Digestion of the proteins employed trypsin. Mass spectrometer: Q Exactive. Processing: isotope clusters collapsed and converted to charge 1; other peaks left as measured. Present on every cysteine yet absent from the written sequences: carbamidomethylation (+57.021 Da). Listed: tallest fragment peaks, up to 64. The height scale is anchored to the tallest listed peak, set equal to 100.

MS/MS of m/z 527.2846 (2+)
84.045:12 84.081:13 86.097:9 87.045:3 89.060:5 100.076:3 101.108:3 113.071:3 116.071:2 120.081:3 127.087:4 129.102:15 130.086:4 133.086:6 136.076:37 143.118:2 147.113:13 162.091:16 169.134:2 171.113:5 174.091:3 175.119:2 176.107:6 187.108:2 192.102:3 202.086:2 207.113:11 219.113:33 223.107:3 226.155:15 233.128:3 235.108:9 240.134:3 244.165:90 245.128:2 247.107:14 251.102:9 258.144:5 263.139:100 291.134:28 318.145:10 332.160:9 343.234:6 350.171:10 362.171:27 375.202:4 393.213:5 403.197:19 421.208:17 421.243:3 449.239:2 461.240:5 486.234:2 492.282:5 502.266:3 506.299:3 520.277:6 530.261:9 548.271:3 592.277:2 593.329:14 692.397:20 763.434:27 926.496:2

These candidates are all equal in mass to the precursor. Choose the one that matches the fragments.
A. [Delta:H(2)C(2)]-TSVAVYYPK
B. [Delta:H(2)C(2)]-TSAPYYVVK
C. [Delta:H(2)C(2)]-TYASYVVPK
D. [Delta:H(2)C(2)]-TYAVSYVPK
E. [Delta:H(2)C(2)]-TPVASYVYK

D, which is [Delta:H(2)C(2)]-TYAVSYVPK.

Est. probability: 0.90
Explained peaks:
- 84.081: K-NH3 immonium
- 100.076: a1
- 101.108: K immonium
- 129.102: y1-H2O
- 130.086: y1-NH3
- 136.076: Y immonium
- 143.118: internal AV-CO
- 147.113: y1
- 171.113: internal AV
- 187.108: internal VS
- 207.113: internal YA-CO
- 223.107: internal SY-CO
- 226.155: y2-H2O
- 235.108: internal YA
- 240.134: internal AVS-H2O
- 244.165: y2
- 251.102: internal SY
- 258.144: internal AVS
- 263.139: a2
- 291.134: b2
- 332.160: internal VSY-H2O
- 343.234: y3
- 350.171: internal VSY
- 362.171: b3
- 421.208: internal YAVS
- 449.239: internal VSYV
- 461.240: b4
- 506.299: y4
- 520.277: a5
- 530.261: b5-H2O
- 548.271: b5
- 593.329: y5
- 692.397: y6
- 763.434: y7
- 926.496: y8